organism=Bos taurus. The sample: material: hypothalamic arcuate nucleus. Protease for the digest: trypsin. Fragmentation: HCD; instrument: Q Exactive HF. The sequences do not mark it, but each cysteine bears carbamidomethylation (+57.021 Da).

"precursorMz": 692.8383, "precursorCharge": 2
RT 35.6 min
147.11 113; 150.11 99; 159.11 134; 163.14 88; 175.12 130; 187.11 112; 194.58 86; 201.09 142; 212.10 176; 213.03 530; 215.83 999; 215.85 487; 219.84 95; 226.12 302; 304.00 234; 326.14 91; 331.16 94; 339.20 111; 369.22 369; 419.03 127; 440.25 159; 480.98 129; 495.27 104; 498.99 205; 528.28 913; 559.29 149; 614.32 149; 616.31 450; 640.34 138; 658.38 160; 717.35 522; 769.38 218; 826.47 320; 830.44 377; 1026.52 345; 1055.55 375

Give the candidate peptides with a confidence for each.
EEAPQLTGPETGR (confidence 98%)

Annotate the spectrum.
* 528.28 = y10++
* 717.35 = y7
* 616.31 = y6
* 830.44 = y8
* 1055.55 = y10
* 769.38 = b7
* 440.25 = internal PQLT
* 559.29 = y5
* 175.12 = y1
* 339.20 = internal PQL